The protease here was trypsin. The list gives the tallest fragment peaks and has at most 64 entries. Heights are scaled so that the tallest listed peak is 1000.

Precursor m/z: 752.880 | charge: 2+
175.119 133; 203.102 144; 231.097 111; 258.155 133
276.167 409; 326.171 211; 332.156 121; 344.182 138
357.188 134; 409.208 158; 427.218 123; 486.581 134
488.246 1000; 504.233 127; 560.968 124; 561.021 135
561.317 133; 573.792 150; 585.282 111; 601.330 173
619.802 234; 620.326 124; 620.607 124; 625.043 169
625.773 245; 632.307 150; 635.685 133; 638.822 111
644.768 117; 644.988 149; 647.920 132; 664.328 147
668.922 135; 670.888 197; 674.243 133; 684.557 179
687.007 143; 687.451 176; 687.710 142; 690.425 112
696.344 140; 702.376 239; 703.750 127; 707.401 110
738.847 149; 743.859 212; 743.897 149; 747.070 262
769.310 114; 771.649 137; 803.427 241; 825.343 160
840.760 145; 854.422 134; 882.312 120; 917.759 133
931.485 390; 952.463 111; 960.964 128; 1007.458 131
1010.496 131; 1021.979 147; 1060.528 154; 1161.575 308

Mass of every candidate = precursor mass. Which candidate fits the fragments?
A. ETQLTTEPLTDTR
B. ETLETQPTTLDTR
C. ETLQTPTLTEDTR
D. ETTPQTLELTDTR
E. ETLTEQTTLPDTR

E fits best. Matched fragment ions of the b and y series: 4 for A, 7 for B, 5 for C, 3 for D and 11 for E.

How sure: very strong, 99%
Fragment matches: 175.119 (y1+), 276.167 (y2+), 488.246 (y4+), 601.330 (y5+), 702.376 (y6+), 803.427 (y7+), 931.485 (y8+), 1060.528 (y9+), 1161.575 (y10+), 231.097 (b2+), 344.182 (b3+), 258.155 (y2-H2O+), 326.171 (b3-H2O+), 427.218 (b4-H2O+), 203.102 (a2+)